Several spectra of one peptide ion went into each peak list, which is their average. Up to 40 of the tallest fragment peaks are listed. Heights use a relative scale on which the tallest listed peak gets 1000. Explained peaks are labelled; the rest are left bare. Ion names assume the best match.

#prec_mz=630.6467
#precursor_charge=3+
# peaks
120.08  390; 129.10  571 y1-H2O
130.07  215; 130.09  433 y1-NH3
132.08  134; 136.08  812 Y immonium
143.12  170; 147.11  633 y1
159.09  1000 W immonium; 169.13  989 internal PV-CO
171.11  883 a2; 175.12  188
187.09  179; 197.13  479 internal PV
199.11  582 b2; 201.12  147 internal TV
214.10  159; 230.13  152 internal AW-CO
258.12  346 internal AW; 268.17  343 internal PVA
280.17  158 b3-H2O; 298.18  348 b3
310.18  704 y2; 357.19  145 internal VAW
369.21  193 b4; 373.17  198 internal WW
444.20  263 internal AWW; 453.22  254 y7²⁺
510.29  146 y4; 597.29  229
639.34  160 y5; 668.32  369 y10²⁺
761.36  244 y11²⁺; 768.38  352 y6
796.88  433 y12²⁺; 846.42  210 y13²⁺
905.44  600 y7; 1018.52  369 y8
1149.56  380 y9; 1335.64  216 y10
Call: TPVAWWMLHEETVYK
Confidence: 0.99
Formula: C90H128N20O23S
Calculated monoisotopic mass: 1888.9182 Da
Matched intensity: 89%
Backbone bonds with an ion: 12 of 14
Organism: Escherichia coli
Order not fixed by the main ion series: T1-P2, T12-V13

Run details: The sample material stems from Escherichia coli. The spectra were recorded with HCD fragmentation.